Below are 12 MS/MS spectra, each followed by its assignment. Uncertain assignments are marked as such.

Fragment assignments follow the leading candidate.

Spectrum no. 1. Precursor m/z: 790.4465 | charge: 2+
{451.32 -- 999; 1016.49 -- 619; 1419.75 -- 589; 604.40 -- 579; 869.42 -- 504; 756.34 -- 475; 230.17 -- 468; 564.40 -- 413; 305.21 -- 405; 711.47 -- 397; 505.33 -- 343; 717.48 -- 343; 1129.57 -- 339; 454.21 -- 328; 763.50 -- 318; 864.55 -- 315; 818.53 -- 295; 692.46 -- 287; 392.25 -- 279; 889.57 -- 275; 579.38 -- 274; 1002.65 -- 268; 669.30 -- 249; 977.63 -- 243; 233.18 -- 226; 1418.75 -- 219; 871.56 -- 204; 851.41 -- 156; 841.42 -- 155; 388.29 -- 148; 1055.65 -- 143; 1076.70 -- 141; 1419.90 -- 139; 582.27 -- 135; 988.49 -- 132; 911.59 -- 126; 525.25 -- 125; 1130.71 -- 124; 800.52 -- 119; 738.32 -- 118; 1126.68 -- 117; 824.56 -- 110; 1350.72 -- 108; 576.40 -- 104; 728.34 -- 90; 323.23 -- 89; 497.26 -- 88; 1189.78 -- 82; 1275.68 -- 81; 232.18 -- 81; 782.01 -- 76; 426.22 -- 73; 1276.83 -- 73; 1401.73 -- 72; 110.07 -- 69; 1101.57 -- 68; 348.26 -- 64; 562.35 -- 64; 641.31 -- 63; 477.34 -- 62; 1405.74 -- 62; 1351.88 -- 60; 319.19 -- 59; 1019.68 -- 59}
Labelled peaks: [(451.32, "y1 +K[+304.2071]"), (564.40, "y2 +L"), (711.47, "y3 +F"), (824.56, "y4 +L"), (911.59, "y5 +S"), (1055.65, "y7 +GS"), (1126.68, "y8 +A"), (454.21, "b1 +[+304.2071]-C[+45.9877]"), (525.25, "b2 +A"), (582.27, "b3 +G"), (669.30, "b4 +S"), (756.34, "b5 +S"), (869.42, "b6 +L"), (1016.49, "b7 +F"), (1129.57, "b8 +L"), (738.32, "b5-H2O"), (851.41, "b6-H2O"), (426.22, "a1"), (497.26, "a2"), (641.31, "a4"), (728.34, "a5"), (841.42, "a6"), (988.49, "a7"), (305.21, "cleaved tag")]
Hits:
1. [+304.2071]-C[+45.9877]AGSSLFLK[+304.2071], probability 0.90

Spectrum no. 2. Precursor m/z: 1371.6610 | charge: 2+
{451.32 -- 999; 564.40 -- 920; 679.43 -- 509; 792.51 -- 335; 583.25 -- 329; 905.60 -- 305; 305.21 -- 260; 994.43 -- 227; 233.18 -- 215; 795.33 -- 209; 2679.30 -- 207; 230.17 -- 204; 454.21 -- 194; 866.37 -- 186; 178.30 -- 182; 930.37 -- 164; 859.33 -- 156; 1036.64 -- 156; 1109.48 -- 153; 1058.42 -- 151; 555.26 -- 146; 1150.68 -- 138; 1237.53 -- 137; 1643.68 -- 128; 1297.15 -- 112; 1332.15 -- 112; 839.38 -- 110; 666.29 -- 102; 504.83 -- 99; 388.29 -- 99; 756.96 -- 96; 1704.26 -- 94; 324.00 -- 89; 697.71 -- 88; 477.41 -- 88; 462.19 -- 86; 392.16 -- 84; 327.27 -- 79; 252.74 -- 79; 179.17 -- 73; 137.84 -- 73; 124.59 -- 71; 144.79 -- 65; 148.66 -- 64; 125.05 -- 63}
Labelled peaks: [(451.32, "y1 +K[+304.2071]"), (564.40, "y2 +I"), (679.43, "y3 +D"), (792.51, "y4 +L"), (905.60, "y5 +L"), (1036.64, "y6 +M"), (1150.68, "y7 +N"), (454.21, "b1 +[+304.2071]-C[+45.9877]"), (583.25, "b2 +E"), (859.33, "b4 +M[+15.9949]E"), (930.37, "b5 +A"), (1058.42, "b6 +Q"), (666.29, "b3-CH4SO"), (795.33, "b4-CH4SO"), (866.37, "b5-CH4SO"), (994.43, "b6-CH4SO"), (555.26, "a2"), (305.21, "cleaved tag")]
Hits:
1. [+304.2071]-C[+45.9877]EM[+15.9949]EAQNQEYNMLLDIK[+304.2071], probability 0.90

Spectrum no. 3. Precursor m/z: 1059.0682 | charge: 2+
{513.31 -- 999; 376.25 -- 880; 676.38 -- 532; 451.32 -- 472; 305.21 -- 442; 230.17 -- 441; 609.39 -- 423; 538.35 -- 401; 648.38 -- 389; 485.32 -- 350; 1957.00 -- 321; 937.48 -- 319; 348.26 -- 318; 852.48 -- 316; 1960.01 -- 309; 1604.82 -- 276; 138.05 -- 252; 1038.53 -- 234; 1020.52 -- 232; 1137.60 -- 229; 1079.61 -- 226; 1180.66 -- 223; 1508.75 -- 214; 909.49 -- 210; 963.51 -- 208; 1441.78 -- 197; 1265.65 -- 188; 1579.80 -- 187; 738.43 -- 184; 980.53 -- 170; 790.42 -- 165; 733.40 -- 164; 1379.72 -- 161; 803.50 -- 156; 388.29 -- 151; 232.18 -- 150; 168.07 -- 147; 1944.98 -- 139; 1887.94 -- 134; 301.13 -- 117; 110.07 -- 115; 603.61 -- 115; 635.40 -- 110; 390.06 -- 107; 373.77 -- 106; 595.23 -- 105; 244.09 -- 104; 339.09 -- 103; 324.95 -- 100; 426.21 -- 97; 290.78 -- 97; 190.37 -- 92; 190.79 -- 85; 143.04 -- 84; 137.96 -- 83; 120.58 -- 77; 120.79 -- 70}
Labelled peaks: [(451.32, "y1 +K[TMTpro]"), (538.35, "y2 +S"), (609.39, "y3 +A"), (738.43, "y4 +E"), (852.48, "y5 +N"), (980.53, "y6 +Q"), (1079.61, "y7 +V"), (1180.66, "y8 +T"), (1441.78, "y11 +GGF"), (1604.82, "y12 +Y"), (376.25, "b1 +[TMTpro]-A"), (513.31, "b2 +H"), (676.38, "b3 +Y"), (733.40, "b4 +G"), (790.42, "b5 +G"), (937.48, "b6 +F"), (1038.53, "b7 +T"), (1137.60, "b8 +V"), (1265.65, "b9 +Q"), (1379.72, "b10 +N"), (1508.75, "b11 +E"), (1579.80, "b12 +A"), (963.51, "y6-NH3"), (1020.52, "b7-H2O"), (348.26, "a1"), (485.32, "a2"), (648.38, "a3"), (909.49, "a6"), (244.09, "NE internal"), (301.13, "HY internal"), (110.07, "Imm-H"), (305.21, "cleaved tag")]
Hits:
1. [TMTpro]-AHYGGFTVQNEASK[TMTpro], probability 0.99
Modifications: a TMTpro tag on the N-terminus and a TMTpro tag on K14

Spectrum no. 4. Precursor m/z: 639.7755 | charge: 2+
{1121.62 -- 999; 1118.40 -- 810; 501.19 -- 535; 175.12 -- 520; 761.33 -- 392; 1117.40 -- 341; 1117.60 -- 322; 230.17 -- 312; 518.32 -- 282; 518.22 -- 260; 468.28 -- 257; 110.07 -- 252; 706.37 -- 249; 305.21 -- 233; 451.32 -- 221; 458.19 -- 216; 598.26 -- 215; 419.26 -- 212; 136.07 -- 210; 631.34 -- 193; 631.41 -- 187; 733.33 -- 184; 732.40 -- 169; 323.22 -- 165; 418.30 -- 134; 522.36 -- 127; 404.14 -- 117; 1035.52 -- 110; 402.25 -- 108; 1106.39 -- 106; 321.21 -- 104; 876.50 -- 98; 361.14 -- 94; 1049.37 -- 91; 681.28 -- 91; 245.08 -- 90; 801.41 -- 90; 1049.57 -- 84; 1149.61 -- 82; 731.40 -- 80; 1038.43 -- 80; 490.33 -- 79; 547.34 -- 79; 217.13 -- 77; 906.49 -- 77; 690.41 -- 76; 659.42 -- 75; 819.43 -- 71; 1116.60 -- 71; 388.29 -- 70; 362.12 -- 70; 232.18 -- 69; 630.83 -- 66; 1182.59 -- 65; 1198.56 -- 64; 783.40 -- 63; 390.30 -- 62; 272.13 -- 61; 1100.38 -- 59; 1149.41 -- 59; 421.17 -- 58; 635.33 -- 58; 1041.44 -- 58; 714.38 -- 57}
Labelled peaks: [(175.12, "y1 +R"), (421.17, "y3 +PC[+45.9877]"), (518.22, "y4 +P"), (681.28, "y5 +Y"), (598.26, "b3 +[+304.2071]-GC[+45.9877]S"), (761.33, "b4 +Y"), (404.14, "y3-NH3"), (501.19, "y4-NH3"), (733.33, "a4"), (136.07, "Imm-Y"), (305.21, "cleaved tag")]
Hits:
1. [+304.2071]-GC[+45.9877]SYPPC[+45.9877]R, probability 0.90

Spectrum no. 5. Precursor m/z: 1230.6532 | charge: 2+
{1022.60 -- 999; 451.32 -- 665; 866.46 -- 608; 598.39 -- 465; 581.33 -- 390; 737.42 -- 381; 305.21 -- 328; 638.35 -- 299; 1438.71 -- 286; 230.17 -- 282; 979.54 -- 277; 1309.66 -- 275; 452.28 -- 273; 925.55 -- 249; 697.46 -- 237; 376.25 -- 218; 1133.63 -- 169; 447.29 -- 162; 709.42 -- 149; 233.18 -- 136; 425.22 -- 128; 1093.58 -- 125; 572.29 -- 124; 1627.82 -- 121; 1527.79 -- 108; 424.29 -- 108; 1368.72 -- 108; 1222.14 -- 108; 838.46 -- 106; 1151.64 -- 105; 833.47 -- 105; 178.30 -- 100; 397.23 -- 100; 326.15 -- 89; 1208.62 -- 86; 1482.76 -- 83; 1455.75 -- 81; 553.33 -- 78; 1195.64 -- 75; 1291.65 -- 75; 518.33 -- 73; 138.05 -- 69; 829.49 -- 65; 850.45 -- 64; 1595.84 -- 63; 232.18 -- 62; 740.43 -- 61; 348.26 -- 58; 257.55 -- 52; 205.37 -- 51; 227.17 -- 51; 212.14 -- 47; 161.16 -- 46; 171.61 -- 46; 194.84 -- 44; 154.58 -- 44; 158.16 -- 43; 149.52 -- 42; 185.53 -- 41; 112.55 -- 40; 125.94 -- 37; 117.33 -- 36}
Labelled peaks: [(451.32, "y1 +K[TMTpro]"), (598.39, "y2 +F"), (697.46, "y3 +V"), (925.55, "y5 +PM"), (1022.60, "y6 +P"), (1151.64, "y7 +E"), (452.28, "b1 +[TMTpro]-F"), (581.33, "b2 +E"), (638.35, "b3 +G"), (737.42, "b4 +V"), (866.46, "b5 +E"), (979.54, "b6 +L"), (1093.58, "b7 +N"), (1309.66, "b9 +TD"), (1438.71, "b10 +E"), (1133.63, "y7-H2O"), (1291.65, "b9-H2O"), (424.29, "a1"), (553.33, "a2"), (709.42, "a4"), (838.46, "a5"), (1222.14, "precursor-NH3²⁺"), (326.15, "PPM internal"), (425.22, "PPMV internal"), (572.29, "PPMVF internal"), (305.21, "cleaved tag")]
Hits:
1. [TMTpro]-FEGVELNTDEPPMVFK[TMTpro], probability 0.99
Modifications: a TMTpro tag on the N-terminus and a TMTpro tag on K16

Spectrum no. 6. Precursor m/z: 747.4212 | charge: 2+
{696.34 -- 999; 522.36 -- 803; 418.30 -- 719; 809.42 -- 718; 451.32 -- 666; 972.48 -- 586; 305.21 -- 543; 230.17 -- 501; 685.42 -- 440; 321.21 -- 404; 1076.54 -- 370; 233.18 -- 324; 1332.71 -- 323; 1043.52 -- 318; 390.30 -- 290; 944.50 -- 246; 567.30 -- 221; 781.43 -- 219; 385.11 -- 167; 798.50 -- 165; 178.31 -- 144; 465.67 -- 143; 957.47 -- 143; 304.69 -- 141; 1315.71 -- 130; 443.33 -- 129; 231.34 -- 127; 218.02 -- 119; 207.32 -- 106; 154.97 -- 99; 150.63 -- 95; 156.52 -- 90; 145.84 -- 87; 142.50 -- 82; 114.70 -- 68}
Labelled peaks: [(451.32, "y1 +K[+304.2071]"), (522.36, "y2 +A"), (685.42, "y3 +Y"), (798.50, "y4 +L"), (1076.54, "y6 +C[+45.9877]E"), (418.30, "b1 +[+304.2071]-L"), (567.30, "b2 +C[+45.9877]"), (696.34, "b3 +E"), (809.42, "b4 +L"), (972.48, "b5 +Y"), (1043.52, "b6 +A"), (390.30, "a1"), (781.43, "a4"), (305.21, "cleaved tag")]
Hits:
1. [+304.2071]-LC[+45.9877]ELYAK[+304.2071], probability 0.45
2. [+304.2071]-IC[+45.9877]ELYAK[+304.2071], probability 0.45
I/L variants: identical fragment masses.

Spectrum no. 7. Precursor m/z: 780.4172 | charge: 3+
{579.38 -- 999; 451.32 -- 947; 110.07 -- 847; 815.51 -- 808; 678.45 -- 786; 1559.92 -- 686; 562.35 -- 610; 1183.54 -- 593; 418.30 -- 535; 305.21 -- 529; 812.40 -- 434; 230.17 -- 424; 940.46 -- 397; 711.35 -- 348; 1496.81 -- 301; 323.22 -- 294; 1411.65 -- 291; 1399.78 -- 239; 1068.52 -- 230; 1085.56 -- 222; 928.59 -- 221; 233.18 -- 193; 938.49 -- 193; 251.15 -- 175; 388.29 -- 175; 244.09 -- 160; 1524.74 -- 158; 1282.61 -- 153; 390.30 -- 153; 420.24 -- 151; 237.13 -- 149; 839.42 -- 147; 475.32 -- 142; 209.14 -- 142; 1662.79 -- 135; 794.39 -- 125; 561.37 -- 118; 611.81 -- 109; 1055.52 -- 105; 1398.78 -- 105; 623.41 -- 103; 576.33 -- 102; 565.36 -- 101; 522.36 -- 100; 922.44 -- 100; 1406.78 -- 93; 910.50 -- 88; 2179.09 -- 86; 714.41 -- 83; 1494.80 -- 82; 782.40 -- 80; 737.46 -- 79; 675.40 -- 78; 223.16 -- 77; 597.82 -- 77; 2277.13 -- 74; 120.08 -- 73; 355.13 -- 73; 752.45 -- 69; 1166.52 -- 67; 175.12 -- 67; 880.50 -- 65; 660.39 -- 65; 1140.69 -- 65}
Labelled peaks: [(451.32, "y1 +K[+304.2071]"), (579.38, "y2 +Q"), (678.45, "y3 +V"), (815.51, "y4 +H"), (928.59, "y5 +L"), (1399.78, "y9"), (418.30, "b1 +[+304.2071]-I"), (475.32, "b2 +G"), (562.35, "b3 +S"), (711.35, "b4 +C[+45.9877]"), (812.40, "b5 +T"), (940.46, "b6 +Q"), (1068.52, "b7 +Q"), (1183.54, "b8 +D"), (1282.61, "b9 +V"), (1411.65, "b10 +E"), (1524.74, "b11 +L"), (561.37, "y2-H2O"), (794.39, "b5-H2O"), (922.44, "b6-H2O"), (1166.52, "b8-NH3"), (390.30, "a1"), (209.14, "HV-CO internal"), (223.16, "LH-CO internal"), (237.13, "HV internal"), (244.09, "QD internal"), (251.15, "LH internal"), (110.07, "Imm-H"), (305.21, "cleaved tag")]
Hits:
1. [+304.2071]-IGSC[+45.9877]TQQDVELHVQK[+304.2071], probability 0.90

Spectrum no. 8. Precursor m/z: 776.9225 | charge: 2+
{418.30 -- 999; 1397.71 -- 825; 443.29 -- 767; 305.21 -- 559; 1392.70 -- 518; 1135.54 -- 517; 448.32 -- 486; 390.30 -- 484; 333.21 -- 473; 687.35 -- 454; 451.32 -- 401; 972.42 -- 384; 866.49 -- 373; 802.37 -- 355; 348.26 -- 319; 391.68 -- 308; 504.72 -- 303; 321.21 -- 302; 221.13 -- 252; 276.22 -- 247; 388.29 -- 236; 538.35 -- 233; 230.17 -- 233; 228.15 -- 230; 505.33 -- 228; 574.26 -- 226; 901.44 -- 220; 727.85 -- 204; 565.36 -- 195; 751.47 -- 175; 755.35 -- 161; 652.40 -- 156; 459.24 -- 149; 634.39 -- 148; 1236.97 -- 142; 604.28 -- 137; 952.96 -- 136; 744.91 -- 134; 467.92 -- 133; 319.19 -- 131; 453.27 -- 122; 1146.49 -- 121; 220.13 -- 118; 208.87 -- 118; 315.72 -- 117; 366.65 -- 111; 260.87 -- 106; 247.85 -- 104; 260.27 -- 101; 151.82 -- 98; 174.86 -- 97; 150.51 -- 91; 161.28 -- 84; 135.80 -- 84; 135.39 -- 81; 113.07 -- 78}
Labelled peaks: [(451.32, "y1 +K[+304.2071]"), (538.35, "y2 +S"), (687.35, "y3 +C[+45.9877]"), (802.37, "y4 +D"), (901.44, "y5 +V"), (1135.54, "y7 +SF"), (418.30, "b1 +[+304.2071]-I"), (505.33, "b2 +S"), (652.40, "b3 +F"), (751.47, "b4 +V"), (866.49, "b5 +D"), (634.39, "b3-H2O"), (390.30, "a1"), (305.21, "cleaved tag")]
Hits:
1. [+304.2071]-ISFVDC[+45.9877]SK[+304.2071], probability 0.90

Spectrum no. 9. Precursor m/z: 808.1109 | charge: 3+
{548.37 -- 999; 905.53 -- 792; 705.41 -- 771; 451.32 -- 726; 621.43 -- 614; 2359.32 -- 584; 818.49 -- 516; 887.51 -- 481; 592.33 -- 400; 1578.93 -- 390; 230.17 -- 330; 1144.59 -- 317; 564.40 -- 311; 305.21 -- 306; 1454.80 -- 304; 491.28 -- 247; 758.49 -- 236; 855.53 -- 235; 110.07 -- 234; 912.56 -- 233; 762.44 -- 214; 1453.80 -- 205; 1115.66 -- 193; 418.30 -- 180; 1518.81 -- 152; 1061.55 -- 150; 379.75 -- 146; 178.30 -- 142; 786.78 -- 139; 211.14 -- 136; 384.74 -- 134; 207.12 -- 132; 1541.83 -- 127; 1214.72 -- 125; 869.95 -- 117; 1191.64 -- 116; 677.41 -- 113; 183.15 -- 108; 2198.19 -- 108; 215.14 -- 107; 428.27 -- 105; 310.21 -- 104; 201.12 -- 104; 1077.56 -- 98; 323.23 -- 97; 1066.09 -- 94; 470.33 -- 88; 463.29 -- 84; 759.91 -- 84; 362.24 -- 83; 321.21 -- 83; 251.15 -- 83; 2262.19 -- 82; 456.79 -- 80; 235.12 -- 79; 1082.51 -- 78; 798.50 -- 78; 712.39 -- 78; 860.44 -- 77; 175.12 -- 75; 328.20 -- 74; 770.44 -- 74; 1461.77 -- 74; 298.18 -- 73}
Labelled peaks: [(451.32, "y1 +K[+304.2071]"), (564.40, "y2 +L"), (621.43, "y3 +G"), (758.49, "y4 +H"), (379.75, "y4²⁺"), (855.53, "y5 +P"), (428.27, "y5²⁺"), (912.56, "y6 +G"), (456.79, "y6²⁺"), (1061.55, "y7 +C[+45.9877]"), (362.24, "b1 +[+304.2071]-G"), (491.28, "b2 +E"), (592.33, "b3 +T"), (705.41, "b4 +L"), (818.49, "b5 +L"), (905.53, "b6 +S"), (1115.66, "b8 +PL"), (1214.72, "b9 +V"), (1144.59, "y8-CH4SO"), (1453.80, "y11-CH4SO"), (887.51, "b6-H2O"), (677.41, "a4"), (786.78, "precursor-CH4SO³⁺"), (183.15, "PL-CO internal"), (201.12, "LS internal"), (207.12, "PH-CO internal"), (211.14, "PL internal"), (215.14, "TL internal"), (235.12, "PH internal"), (298.18, "LSP internal"), (310.21, "PLV internal"), (110.07, "Imm-H"), (305.21, "cleaved tag"), (1454.80, "y11-CH4SO M+1")]
Hits:
1. [+304.2071]-GETLLSPLVM[+15.9949]C[+45.9877]GPHGLK[+304.2071], probability 0.90

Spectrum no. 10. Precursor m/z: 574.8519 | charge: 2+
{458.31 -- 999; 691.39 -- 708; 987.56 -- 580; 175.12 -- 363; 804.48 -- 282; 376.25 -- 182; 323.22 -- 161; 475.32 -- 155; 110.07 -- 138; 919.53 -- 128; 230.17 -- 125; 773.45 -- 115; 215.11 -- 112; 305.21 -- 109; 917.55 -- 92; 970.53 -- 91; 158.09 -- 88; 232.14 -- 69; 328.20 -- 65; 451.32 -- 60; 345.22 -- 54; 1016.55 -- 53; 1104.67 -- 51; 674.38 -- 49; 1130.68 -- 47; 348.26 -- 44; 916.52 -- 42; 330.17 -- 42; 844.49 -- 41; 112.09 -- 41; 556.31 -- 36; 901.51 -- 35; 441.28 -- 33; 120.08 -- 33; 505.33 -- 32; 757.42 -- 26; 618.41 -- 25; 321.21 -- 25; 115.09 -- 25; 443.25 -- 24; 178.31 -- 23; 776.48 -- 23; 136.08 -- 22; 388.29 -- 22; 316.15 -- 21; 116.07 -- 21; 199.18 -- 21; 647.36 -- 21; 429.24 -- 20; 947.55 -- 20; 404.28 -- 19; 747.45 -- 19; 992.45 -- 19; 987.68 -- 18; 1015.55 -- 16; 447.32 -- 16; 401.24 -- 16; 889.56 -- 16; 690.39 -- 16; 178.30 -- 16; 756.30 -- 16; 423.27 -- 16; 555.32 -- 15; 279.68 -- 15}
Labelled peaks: [(175.12, "y1 +R"), (232.14, "y2 +G"), (345.22, "y3 +L"), (458.31, "y4 +L"), (674.38, "y6 +TD"), (773.45, "y7 +V"), (376.25, "b1 +[TMTpro]-A"), (475.32, "b2 +V"), (691.39, "b4 +TD"), (804.48, "b5 +L"), (158.09, "y1-NH3"), (215.11, "y2-NH3"), (328.20, "y3-NH3"), (441.28, "y4-NH3"), (555.32, "y5-H2O"), (556.31, "y5-NH3"), (348.26, "a1"), (447.32, "a2"), (776.48, "a5"), (316.15, "VTD internal"), (330.17, "TDL internal"), (429.24, "VTDL internal"), (443.25, "TDLL internal"), (112.09, "Imm-R-NH3"), (305.21, "cleaved tag")]
Hits:
1. [TMTpro]-AVTDLLGR, probability 0.99
Modifications: a TMTpro tag on the N-terminus

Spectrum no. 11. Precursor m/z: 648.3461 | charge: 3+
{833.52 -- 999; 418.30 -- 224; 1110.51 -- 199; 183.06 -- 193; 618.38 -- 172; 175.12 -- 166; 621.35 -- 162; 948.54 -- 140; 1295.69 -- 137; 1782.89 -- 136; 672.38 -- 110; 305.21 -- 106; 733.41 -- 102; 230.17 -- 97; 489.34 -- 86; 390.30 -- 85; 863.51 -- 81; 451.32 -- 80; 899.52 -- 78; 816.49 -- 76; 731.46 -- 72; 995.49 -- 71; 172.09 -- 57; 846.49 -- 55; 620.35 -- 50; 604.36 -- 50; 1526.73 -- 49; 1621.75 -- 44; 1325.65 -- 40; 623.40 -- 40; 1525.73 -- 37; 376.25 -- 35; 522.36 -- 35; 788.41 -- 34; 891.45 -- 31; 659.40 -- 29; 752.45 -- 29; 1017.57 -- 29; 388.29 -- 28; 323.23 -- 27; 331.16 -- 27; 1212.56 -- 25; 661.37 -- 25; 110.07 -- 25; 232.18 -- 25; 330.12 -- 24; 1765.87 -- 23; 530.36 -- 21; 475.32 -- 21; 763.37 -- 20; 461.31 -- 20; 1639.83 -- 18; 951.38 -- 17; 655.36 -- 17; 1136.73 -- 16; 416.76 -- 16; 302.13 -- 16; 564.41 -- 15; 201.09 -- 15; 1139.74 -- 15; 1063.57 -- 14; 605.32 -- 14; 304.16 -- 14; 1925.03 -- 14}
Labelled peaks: [(175.12, "y1 +R"), (304.16, "y2 +E"), (833.52, "y4 +PK[+304.2071]"), (948.54, "y5 +D"), (1063.57, "y6 +D"), (1212.56, "y7 +C[+45.9877]"), (1325.65, "y8 +L"), (1525.73, "y10 +AE"), (763.37, "y10²⁺"), (418.30, "b1 +[+304.2071]-I"), (489.34, "b2 +A"), (618.38, "b3 +E"), (731.46, "b4 +L"), (995.49, "b6 +C[+45.9877]D"), (1110.51, "b7 +D"), (816.49, "y4-NH3"), (390.30, "a1"), (201.09, "AE internal"), (530.36, "PK[+304.2071] internal"), (659.40, "PK[+304.2071]E internal"), (305.21, "cleaved tag"), (1526.73, "y10 M+1")]
Hits:
1. [+304.2071]-IAELC[+45.9877]DDPK[+304.2071]ER, probability 0.90

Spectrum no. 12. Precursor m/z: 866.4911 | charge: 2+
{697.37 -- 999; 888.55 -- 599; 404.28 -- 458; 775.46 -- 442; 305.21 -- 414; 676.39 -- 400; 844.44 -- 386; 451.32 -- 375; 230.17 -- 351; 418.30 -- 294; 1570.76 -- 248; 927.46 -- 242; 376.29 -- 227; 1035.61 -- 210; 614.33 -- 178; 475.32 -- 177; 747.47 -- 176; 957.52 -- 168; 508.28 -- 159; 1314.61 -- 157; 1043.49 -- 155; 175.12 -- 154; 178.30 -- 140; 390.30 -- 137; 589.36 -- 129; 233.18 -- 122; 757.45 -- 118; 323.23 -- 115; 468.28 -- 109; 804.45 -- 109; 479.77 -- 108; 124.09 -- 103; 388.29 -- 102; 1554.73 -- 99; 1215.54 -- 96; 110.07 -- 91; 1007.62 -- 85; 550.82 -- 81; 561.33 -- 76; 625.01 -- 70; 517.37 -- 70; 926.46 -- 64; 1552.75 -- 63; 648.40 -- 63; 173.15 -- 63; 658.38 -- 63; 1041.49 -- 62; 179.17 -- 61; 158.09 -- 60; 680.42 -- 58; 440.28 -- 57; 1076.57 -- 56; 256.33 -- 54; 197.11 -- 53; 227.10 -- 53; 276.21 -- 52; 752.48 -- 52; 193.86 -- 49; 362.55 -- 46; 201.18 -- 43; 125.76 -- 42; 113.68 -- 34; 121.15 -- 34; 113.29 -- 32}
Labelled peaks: [(451.32, "y1 +K[+304.2071]"), (697.37, "y3 +PC[+45.9877]"), (844.44, "y4 +F"), (957.52, "y5 +L"), (404.28, "b1 +[+304.2071]-V"), (475.32, "b2 +A"), (589.36, "b3 +N"), (676.39, "b4 +S"), (775.46, "b5 +V"), (888.55, "b6 +L"), (1035.61, "b7 +F"), (658.38, "b4-H2O"), (757.45, "b5-H2O"), (376.29, "a1"), (648.40, "a4"), (747.47, "a5"), (1007.62, "a7"), (305.21, "cleaved tag")]
Hits:
1. [+304.2071]-VANSVLFPC[+45.9877]K[+304.2071], probability 0.90

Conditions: The sample was taken from Mus musculus. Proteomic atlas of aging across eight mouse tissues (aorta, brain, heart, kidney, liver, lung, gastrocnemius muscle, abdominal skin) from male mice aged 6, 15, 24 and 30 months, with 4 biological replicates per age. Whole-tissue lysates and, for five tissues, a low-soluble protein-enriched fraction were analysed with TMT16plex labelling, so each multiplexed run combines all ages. Digestion protease: trypsin. Acquired on Orbitrap Fusion Lumos.